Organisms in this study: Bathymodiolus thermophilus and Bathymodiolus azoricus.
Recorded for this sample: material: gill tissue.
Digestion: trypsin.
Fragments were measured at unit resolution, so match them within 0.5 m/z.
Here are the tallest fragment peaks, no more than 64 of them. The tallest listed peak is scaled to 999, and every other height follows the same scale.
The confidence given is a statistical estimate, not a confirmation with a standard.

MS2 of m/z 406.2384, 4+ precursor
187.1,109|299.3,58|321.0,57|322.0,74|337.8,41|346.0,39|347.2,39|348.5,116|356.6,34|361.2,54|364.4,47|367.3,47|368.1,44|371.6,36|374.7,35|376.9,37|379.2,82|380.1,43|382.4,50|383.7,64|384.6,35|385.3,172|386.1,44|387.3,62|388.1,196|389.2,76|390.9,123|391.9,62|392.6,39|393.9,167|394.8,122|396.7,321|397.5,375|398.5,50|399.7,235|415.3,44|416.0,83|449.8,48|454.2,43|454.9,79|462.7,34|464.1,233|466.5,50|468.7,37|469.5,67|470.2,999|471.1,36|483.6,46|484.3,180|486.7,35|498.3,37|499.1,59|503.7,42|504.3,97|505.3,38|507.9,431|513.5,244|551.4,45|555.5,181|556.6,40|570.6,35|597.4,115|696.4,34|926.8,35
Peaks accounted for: 470.2 [y12 3+] | 507.9 [y13 3+] | 513.5 [y9 2+ or b9 2+] | 464.1 [b8 2+] | 484.3 [y4] | 385.3 [y3] | 597.4 [y5 or b5] | 187.1 [a2] | 504.3 [b9-H2O 2+ or y9-H2O 2+] | 367.3 [y3-H2O] | 386.1 [y3 13C]
Likeliest peptide: TIRPEDTLVLVTHK
ID confidence: 0.99
Modified residues: none
Mass error: +2.8 ppm
Explained intensity: 40%
Backbone bonds with an ion: 5 of 13
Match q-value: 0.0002
Precursor neutral mass: 1620.924 Da